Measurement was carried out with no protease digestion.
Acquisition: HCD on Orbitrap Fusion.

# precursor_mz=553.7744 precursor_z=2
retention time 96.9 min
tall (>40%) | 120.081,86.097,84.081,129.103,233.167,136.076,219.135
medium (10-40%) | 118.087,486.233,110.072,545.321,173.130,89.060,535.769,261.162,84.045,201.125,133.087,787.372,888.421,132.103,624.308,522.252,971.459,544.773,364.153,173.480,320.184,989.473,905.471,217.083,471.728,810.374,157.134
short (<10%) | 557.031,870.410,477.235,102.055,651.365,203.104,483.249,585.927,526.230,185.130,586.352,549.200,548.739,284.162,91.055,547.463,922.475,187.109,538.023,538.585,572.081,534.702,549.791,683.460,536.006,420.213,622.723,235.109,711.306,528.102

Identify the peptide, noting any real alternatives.
FITDFYTTV
Estimated confidence: almost certain, 99%

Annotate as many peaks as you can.
y1+ = 118.087, y2+ = 219.135, y3+ = 320.184, y4+ = 483.249, b2+ = 261.162, b4+ = 477.235, b5+ = 624.308, b6+ = 787.372, b7+ = 888.421, b8+ = 989.473, y2-H2O+ = 201.125, b7-H2O+ = 870.410, b8-H2O+ = 971.459, a2+ = 233.167, prec-H2O++ = 544.773, int(TT) = 203.104, int(TD) = 217.083, int(TDF) = 364.153, imm. L/I = 86.097, imm. F = 120.081, imm. Y = 136.076

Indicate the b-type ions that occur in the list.
b2, b4, b5, b6, b7 and b8.

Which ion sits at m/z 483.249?
That's y4+ at m/z 483.249, in other words the last 4 residues (YTTV), charge 1+.

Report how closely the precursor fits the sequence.
The calculated m/z comes out at 553.7739, for an error of +1.0 ppm.

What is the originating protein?
GPI inositol-deacylase (PGAP1, Q75T13), residues 214 to 222.